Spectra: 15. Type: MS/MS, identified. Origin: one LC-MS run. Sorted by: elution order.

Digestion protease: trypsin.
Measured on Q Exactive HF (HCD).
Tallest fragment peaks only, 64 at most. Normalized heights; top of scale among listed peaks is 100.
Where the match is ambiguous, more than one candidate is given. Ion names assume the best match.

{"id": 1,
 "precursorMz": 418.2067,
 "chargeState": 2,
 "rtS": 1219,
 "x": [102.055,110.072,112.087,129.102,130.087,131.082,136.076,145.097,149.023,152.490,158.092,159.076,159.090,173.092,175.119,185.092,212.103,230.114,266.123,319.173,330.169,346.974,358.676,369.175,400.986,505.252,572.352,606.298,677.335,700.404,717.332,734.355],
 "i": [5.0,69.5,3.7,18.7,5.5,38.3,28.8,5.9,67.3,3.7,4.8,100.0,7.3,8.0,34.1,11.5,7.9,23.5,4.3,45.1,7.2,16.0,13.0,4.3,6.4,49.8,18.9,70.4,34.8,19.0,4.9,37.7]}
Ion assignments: 175.12: y1, 319.17: y3, 505.25: y4, 606.30: y5, 677.34: y6, 734.36: y7, 159.08: b2, 230.11: b3, 158.09: y1-NH3, 330.17: y6-H2O++, 717.33: y7-NH3, 358.68: y7-H2O++, 212.10: b3-H2O, 131.08: a2, 145.10: int. AT-CO, 173.09: int. AT, 112.09: imm R-NH3, 159.09: imm W
Top hit: TGATWSGR, high
Mods: none | Chemical formula: C35H54N12O12 | Precursor mass error: +0.5 ppm | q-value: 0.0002

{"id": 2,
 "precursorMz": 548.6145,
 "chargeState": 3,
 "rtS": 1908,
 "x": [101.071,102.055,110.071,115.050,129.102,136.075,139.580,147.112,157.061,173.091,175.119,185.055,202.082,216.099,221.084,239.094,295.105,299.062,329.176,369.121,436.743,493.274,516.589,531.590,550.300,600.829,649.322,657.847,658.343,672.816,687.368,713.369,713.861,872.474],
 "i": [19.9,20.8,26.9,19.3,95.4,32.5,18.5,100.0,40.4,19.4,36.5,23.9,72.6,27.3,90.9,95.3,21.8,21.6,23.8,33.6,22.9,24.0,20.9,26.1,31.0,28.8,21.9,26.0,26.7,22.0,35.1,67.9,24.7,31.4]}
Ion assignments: 147.11: y1, 872.47: y7, 436.74: y7++, 550.30: y9++, 600.83: y10++, 657.85: y11++, 202.08: b2, 129.10: y1-H2O, 713.37: y12-NH3++, 185.06: b2-NH3, 101.07: imm Q, 658.34: y11++ isotope
Top hit: SNQNTNINQRPMVK, fairly high
Mods: none | Chemical formula: C66H114N24O23S | Precursor mass error: +0.4 ppm | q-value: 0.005

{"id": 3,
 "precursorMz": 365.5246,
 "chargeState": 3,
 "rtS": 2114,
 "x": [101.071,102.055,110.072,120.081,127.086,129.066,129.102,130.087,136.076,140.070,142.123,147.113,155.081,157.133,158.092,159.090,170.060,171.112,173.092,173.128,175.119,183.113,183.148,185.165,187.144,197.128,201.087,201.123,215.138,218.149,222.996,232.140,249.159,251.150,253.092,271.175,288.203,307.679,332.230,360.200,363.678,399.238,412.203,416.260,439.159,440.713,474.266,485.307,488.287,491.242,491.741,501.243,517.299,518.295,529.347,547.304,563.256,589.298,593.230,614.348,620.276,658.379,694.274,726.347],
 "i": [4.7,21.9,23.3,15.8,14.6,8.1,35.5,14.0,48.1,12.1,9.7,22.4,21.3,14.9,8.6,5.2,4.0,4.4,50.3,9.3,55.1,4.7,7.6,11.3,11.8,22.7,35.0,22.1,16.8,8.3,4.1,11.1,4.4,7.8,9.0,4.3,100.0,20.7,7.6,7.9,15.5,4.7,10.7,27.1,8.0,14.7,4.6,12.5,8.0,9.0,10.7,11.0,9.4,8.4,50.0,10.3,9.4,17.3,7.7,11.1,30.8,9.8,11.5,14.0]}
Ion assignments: 175.12: y1, 288.20: y2, 474.27: y4, 589.30: y5, 726.35: y6, 363.68: y6++, 412.20: y7++, 440.71: y8++, 491.24: y9++, 215.14: b2, 158.09: y1-NH3, 271.18: y2-NH3, 197.13: b2-H2O, 187.14: a2, 439.16: int. HDAD, 110.07: imm H, 491.74: y9++ isotope
Top hit: LTGPHDADLR, high
Mods: none | Chemical formula: C46H75N15O16 | Precursor mass error: +0.3 ppm | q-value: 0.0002

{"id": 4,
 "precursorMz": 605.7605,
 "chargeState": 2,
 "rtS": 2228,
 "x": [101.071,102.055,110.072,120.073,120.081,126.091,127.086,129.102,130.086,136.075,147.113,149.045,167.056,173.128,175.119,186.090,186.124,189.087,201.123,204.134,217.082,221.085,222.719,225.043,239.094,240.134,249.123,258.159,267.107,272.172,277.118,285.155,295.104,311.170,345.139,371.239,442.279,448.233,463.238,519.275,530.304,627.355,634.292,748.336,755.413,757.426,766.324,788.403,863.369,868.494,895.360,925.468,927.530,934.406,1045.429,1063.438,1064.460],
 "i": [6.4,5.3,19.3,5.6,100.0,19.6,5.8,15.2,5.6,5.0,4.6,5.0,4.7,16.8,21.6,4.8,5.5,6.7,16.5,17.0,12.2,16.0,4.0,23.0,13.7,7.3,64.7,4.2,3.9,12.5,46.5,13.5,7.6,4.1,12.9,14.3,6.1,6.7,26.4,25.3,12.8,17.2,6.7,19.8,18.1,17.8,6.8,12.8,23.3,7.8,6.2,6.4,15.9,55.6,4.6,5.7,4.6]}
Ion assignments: 175.12: y1, 448.23: y4, 519.28: y5, 634.29: y6, 748.34: y7, 863.37: y8, 934.41: y9, 1063.44: y10, 277.12: b2, 1045.43: y10-H2O, 249.12: a2, 102.06: imm E, 120.08: imm F
Top hit: FEADNDAAMAR, high
Mods: none | Chemical formula: C49H75N15O19S | Precursor mass error: -1.6 ppm | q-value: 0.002

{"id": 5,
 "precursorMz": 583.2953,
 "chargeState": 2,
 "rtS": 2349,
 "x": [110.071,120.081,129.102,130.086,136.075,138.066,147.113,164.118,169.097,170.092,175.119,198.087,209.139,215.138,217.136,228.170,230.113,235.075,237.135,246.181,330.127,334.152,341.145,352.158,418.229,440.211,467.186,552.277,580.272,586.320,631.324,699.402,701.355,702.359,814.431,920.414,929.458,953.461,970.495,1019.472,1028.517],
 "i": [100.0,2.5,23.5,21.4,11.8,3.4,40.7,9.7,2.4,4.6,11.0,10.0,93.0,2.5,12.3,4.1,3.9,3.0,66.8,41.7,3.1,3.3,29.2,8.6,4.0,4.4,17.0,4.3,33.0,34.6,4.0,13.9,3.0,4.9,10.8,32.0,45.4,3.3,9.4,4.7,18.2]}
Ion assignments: 147.11: y1, 246.18: y2, 418.23: y4, 586.32: y6, 699.40: y7, 814.43: y8, 929.46: y9, 1028.52: y10, 237.14: b2, 352.16: b3, 467.19: b4, 580.27: b5, 920.41: b9, 1019.47: b10, 129.10: y1-H2O, 130.09: y1-NH3, 228.17: y2-H2O, 334.15: b3-H2O, 209.14: a2, 552.28: a5, 169.10: int. PA, 330.13: int. VDD, 341.15: int. PAGD, 440.21: int. PAGDV, 110.07: imm H
Top hit: HVDDLPAGDVK, high
Mods: none | Chemical formula: C50H80N14O18 | Precursor mass error: -1.2 ppm | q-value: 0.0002

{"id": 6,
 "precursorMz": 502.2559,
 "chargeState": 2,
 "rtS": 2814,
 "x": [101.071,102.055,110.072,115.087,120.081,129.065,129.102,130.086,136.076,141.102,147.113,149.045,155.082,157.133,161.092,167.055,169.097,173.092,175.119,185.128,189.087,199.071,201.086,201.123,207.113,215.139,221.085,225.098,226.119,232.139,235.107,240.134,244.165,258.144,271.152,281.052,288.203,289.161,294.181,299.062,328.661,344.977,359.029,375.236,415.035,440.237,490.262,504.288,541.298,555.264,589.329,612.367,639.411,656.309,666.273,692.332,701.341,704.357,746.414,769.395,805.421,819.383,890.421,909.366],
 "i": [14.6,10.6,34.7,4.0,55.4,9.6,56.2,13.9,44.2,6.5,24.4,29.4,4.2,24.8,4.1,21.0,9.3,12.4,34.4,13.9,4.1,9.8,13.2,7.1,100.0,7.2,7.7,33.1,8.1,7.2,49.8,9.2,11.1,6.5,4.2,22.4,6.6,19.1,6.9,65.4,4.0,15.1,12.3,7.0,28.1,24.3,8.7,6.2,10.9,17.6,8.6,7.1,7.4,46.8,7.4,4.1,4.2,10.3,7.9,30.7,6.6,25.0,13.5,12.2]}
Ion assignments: 175.12: y1, 375.24: y3, 490.26: y4, 589.33: y5, 704.36: y6, 819.38: y7, 890.42: y8, 185.13: b2, 157.13: a2
Top hit: LADDVDISR, fairly high
Mods: none | Chemical formula: C41H70N12O17 | Precursor mass error: -0.9 ppm | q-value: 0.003

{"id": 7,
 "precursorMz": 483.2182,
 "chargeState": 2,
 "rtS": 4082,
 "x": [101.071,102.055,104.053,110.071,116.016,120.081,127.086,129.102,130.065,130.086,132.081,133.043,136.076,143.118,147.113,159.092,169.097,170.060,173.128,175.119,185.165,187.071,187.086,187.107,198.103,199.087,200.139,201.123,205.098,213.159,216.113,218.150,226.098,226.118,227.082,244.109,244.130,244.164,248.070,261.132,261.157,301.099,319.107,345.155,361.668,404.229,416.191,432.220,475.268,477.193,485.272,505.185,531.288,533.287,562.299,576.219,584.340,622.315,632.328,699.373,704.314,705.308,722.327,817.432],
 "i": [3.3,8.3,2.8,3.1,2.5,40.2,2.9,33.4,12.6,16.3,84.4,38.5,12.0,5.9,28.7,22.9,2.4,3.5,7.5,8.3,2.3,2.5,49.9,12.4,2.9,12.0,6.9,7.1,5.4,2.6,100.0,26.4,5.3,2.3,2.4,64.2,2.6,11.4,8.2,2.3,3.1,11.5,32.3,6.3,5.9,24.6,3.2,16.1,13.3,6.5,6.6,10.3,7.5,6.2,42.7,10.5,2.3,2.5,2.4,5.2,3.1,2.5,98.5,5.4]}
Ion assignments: 147.11: y1, 218.15: y2, 404.23: y3, 475.27: y4, 562.30: y5, 722.33: y6, 361.67: y6++, 244.11: b2, 129.10: y1-H2O, 130.09: y1-NH3, 200.14: y2-H2O, 201.12: y2-NH3, 704.31: y6-H2O, 705.31: y6-NH3, 226.10: b2-H2O, 216.11: a2, 248.07: int. C(+57.02)S, 301.10: int. C(+57.02)SA-H2O, 319.11: int. C(+57.02)SA, 345.16: int. SAW, 416.19: int. SAWA, 505.19: int. WC(+57.02)SA, 133.04: imm C(cam), 159.09: imm W
Top hit: GWC(+57.02)SAWAK, high
Mods: carbamidomethylation on C3 | Chemical formula: C44H60N12O11S | Precursor mass error: -0.7 ppm | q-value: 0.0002

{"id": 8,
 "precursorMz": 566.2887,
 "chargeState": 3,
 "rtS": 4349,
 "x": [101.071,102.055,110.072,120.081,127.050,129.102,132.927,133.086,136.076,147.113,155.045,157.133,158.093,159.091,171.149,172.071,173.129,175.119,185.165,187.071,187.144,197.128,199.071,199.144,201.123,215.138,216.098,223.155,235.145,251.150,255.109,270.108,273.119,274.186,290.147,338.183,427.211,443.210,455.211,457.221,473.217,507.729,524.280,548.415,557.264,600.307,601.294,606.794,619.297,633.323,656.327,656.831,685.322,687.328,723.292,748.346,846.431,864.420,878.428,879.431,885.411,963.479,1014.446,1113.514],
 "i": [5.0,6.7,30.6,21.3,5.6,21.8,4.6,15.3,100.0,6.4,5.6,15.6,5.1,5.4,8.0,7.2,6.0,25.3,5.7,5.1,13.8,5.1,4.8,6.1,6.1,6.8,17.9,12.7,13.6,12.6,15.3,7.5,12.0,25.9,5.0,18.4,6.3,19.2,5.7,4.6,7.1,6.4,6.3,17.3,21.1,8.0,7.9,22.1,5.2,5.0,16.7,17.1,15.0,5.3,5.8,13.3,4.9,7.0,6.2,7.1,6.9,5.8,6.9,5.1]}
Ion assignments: 175.12: y1, 633.32: y5, 748.35: y6, 885.41: y7, 443.21: y7++, 1014.45: y8, 507.73: y8++, 1113.51: y9, 557.26: y9++, 606.79: y10++, 656.33: y11++, 172.07: b2, 273.12: b3, 158.09: y1-NH3, 155.05: b2-NH3, 255.11: b3-H2O, 102.06: imm E, 110.07: imm H, 656.83: y11++ isotope
Top hit: GNTLVVVEHDEDTIR, high
Mods: none | Chemical formula: C71H117N21O27 | Precursor mass error: +0.9 ppm | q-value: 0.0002

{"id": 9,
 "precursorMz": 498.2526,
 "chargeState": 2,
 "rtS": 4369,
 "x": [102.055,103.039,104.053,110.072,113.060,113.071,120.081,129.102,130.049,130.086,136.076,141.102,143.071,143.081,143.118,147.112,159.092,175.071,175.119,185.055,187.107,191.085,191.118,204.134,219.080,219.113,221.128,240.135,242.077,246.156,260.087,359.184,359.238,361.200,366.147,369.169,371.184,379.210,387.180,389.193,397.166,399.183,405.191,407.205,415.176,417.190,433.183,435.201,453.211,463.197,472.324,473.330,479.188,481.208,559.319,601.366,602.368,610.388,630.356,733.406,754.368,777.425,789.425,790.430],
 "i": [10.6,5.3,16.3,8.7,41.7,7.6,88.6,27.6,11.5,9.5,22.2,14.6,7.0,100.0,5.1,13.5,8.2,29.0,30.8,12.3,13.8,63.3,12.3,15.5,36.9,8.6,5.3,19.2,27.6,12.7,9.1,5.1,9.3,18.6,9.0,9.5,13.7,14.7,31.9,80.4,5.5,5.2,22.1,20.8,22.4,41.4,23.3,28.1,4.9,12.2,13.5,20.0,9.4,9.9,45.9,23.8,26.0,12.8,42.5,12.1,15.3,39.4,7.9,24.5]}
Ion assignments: 147.11: y1, 204.13: y2, 559.32: y6, 630.36: y7, 777.43: y8, 219.08: b2, 366.15: b3, 129.10: y1-H2O, 130.09: y1-NH3, 187.11: y2-NH3, 191.09: a2, 104.05: imm M, 120.08: imm F
Top hit: SMFAGLGQGK, high
Mods: none | Chemical formula: C43H70N12O13S | Precursor mass error: +0.0 ppm | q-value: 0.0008

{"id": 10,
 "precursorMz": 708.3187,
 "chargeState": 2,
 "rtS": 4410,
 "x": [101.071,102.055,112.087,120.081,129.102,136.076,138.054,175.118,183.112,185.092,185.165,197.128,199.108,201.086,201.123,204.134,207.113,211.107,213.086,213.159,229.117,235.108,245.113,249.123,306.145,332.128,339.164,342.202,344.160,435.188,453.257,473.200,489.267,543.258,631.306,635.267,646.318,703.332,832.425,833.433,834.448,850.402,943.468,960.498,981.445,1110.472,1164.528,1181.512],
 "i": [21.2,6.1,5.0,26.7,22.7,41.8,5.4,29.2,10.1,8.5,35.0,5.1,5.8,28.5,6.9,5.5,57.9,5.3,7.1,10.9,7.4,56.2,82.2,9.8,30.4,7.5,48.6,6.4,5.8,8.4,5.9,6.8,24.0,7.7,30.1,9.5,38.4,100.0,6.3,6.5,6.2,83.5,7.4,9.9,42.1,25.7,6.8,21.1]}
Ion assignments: 175.12: y1, 646.32: y6, 703.33: y7, 850.40: y8, 981.45: y9, 1110.47: y10, 1181.51: y11, 235.11: b2, 306.15: b3, 435.19: b4, 207.11: a2, 199.11: int. PT, 201.09: int. AE, 332.13: int. AEM, 102.06: imm E, 112.09: imm R-NH3, 120.08: imm F, 136.08: imm Y
Top hit: AYAEMFGPTTGDR, high
Mods: none | Chemical formula: C61H90N16O21S | Precursor mass error: +2.9 ppm | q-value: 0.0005

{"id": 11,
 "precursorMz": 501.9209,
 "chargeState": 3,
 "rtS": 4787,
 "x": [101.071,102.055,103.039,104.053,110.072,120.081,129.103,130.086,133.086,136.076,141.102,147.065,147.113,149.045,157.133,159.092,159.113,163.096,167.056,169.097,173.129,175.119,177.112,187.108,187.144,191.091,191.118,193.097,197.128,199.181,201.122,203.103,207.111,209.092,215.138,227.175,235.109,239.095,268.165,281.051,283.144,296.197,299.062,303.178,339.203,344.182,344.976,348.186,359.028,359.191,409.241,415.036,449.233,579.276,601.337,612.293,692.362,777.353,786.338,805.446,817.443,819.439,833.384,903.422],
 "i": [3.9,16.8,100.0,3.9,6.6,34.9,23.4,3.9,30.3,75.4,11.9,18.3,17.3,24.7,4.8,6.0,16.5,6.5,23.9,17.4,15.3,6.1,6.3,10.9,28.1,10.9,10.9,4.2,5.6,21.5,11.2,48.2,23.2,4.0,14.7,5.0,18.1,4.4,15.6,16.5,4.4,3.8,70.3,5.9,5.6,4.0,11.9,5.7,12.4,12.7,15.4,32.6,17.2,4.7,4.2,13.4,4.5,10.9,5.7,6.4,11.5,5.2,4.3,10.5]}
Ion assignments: 147.11: y1, 348.19: y3, 449.23: y4, 612.29: y5, 903.42: y8, 235.11: b2, 601.34: b6, 129.10: y1-H2O, 130.09: y1-NH3, 207.11: a2, 136.08: imm Y
Top hit: AYVPAVAGYYTSNK, fairly high
Mods: none | Chemical formula: C70H102N16O21 | Precursor mass error: +0.2 ppm | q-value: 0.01

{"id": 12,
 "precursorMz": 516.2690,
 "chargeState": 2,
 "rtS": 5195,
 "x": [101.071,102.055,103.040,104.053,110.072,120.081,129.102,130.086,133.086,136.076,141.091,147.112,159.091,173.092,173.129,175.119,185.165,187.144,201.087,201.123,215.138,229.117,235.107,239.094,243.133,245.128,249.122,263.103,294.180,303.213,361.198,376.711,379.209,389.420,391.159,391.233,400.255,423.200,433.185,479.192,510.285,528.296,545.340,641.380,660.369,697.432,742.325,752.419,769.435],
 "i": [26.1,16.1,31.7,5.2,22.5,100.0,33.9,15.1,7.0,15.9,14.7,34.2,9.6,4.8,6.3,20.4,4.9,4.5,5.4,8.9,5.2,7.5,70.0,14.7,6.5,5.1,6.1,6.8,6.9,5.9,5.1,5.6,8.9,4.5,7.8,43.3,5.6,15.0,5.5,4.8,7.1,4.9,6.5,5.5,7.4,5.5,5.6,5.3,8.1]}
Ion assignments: 147.11: y1, 294.18: y2, 391.23: y3, 528.30: y4, 641.38: y5, 769.44: y6, 263.10: b2, 391.16: b3, 129.10: y1-H2O, 130.09: y1-NH3, 510.29: y4-H2O, 752.42: y6-NH3, 376.71: y6-NH3++, 235.11: a2, 245.13: int. PF, 379.21: int. QLH, 101.07: imm Q, 110.07: imm H, 120.08: imm F
Top hit: DFQLHPFK, high
Mods: none | Chemical formula: C50H70N12O12 | Precursor mass error: -0.2 ppm | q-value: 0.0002

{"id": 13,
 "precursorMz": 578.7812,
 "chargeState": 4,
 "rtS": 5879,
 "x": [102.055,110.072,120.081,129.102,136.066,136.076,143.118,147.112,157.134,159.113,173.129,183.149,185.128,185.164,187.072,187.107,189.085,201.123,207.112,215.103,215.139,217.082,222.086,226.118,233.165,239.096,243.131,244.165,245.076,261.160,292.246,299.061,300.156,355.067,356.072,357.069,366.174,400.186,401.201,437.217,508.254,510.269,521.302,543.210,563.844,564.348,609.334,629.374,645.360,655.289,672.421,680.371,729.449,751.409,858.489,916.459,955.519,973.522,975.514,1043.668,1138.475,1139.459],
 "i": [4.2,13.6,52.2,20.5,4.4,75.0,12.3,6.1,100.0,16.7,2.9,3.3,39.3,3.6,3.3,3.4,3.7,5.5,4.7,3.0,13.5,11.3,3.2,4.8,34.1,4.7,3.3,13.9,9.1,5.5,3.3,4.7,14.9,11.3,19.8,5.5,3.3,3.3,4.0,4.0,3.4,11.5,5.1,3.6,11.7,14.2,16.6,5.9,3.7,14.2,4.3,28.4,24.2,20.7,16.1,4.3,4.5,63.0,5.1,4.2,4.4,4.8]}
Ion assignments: 147.11: y1, 244.17: y2, 510.27: y4, 609.33: y5, 680.37: y6, 751.41: y7, 261.16: b2, 129.10: y1-H2O, 233.17: a2, 366.17: int. VEH, 437.22: int. AVEH, 102.06: imm E, 110.07: imm H, 120.08: imm F, 136.08: imm Y
Top hit: LFTEGMHVPEGEAYAAVEHPK, fairly high
Mods: none | Chemical formula: C104H154N26O32S | Precursor mass error: +0.6 ppm | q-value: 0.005
Likely also present: ALDEGDIALLK [z=2] - 185.13: b2, 300.16: b3, 729.45: y7, 858.49: y8, 973.52: y9

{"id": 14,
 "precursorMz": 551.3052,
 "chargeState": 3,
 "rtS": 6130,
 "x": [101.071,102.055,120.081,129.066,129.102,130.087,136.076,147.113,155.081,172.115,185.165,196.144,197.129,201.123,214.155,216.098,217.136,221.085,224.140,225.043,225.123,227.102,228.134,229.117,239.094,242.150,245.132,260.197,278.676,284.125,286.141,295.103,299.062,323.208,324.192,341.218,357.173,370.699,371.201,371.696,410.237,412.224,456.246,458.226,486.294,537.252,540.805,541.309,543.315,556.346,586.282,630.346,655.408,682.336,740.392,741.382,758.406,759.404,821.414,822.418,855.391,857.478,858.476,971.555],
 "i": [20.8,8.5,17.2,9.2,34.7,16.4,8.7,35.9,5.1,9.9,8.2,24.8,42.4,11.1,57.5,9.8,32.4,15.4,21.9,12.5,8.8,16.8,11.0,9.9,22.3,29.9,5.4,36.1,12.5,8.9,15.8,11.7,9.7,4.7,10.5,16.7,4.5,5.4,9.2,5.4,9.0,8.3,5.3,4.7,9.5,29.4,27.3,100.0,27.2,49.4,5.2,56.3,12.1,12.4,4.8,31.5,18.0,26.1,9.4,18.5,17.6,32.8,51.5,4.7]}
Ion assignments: 147.11: y1, 556.35: y5, 278.68: y5++, 655.41: y6, 286.14: b3, 357.17: b4, 456.25: b5, 741.38: b8, 129.10: y1-H2O, 130.09: y1-NH3, 101.07: imm Q, 102.06: imm E
Top hit: GDLAVEVGNAAVPALQK, fairly high
Mods: none | Chemical formula: C72H122N20O24 | Precursor mass error: -0.2 ppm | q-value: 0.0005

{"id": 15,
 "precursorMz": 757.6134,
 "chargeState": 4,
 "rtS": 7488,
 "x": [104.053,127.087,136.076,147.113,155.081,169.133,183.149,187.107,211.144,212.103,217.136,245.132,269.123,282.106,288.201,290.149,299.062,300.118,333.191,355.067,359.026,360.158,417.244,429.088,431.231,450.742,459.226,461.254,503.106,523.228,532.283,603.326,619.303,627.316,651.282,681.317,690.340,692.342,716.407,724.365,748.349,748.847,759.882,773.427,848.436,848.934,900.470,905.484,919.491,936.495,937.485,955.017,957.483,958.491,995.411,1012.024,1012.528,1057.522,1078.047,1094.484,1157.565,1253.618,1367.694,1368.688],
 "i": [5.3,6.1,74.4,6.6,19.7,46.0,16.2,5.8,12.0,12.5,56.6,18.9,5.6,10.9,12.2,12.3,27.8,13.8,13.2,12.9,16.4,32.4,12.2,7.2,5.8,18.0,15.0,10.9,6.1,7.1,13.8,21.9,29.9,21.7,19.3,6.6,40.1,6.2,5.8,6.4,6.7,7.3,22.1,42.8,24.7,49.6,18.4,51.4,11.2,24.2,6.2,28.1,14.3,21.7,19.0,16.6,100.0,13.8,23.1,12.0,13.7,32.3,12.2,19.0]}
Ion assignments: 147.11: y1, 333.19: y2, 461.25: y4, 532.28: y5, 603.33: y6, 716.41: y7, 773.43: y8, 936.50: y9, 1253.62: y12, 627.32: y12++, 523.23: b5, 651.28: b6, 995.41: b10, 1094.48: b11, 269.12: int. GPN, 282.11: int. PDS-H2O, 300.12: int. PDS, 431.23: int. LPGY, 136.08: imm Y
Top hit: GHDNVQGATDVGPNPDSLPGYYGLAAGAWK, fairly high
Mods: none | Chemical formula: C134H195N37O44 | Precursor mass error: +2.8 ppm | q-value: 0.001